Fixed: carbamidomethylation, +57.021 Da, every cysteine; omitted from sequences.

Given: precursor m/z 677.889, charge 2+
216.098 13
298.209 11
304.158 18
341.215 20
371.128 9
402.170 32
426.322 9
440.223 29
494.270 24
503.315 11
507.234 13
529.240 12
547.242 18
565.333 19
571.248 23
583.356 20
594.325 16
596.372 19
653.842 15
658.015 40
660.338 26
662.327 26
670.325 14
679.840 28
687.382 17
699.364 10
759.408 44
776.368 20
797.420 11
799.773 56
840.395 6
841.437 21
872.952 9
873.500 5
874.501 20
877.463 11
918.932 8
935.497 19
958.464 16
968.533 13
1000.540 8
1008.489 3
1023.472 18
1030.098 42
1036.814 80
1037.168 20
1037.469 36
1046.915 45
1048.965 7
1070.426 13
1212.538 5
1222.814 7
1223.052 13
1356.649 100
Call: ILQQIVLQDER - almost certain, 99%
Mods: none
Chemical formula: C59H103N17O19
Backbone bonds with an ion: 5 of 10
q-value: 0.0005
From protein: Disheveled-associated activator of morphogenesis 2 (DAAM2, Q86T65)
Residues: 404-414
Residues the ladder does not order: I1-Q3, Q4-I5, Q8-D9, E10-R11
Identified fragments: 304.158 is y2+ | 402.170 is y3-NH3+ | 529.240 is y4-H2O+ | 547.242 is y4+ | 596.372 is b5+ | 660.338 is y5+ | 759.408 is y6+ | 1000.540 is y8+

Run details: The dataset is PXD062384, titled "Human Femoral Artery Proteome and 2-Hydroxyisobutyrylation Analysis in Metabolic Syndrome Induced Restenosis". Sample: Homo sapiens. Protein cleavage by trypsin. Instrument used: timsTOF Pro. Multiply charged fragments may be listed at their singly charged m/z, since the data were charge-deconvoluted.